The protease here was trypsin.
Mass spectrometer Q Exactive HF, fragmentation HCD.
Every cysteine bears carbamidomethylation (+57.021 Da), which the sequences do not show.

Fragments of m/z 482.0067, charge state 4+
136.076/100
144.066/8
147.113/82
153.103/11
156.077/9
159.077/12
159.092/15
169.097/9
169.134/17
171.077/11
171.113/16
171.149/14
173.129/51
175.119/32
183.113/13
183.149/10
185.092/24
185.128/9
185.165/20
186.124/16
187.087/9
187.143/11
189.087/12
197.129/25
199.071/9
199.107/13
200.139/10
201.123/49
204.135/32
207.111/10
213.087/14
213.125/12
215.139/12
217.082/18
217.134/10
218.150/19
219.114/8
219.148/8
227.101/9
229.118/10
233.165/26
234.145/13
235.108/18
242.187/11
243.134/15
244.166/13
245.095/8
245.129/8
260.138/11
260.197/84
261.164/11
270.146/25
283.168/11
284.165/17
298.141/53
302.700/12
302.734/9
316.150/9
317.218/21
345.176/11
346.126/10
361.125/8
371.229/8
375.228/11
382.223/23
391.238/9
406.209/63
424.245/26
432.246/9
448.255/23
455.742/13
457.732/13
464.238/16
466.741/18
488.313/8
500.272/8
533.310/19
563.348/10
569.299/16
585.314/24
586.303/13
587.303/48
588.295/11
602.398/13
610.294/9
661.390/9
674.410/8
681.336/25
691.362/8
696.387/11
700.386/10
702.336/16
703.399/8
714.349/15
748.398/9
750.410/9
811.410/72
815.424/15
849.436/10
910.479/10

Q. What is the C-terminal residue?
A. Lysine, i.e. K.

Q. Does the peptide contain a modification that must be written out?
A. Nope.

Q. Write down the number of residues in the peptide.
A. Number of residues: 17.

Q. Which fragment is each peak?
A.
y1	147.113
y3	391.238
y4	448.255
y5	585.314
y7	811.410
y7^2	406.209
y8	910.479
y8^2	455.742
b2	242.187
b3	371.229
b4	500.272
b5	587.303
b6	700.386
b5-H2O	569.299
int(SLD-H2O)	298.141
int(SLD)	316.150
int(EES)	346.126

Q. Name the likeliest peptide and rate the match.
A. KIEESLDTVVPEHGPFK (0.99)

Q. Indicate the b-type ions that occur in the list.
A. b2, b3, b4, b5 and b6.

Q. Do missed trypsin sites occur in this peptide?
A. 1, located after K1.

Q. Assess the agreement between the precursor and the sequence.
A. Since the calculated m/z is 482.0058, the error works out to +1.8 ppm.

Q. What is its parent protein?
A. FErroChelatase-Like (fecl-1, G5EBW5, Caenorhabditis elegans), residues 103 to 119.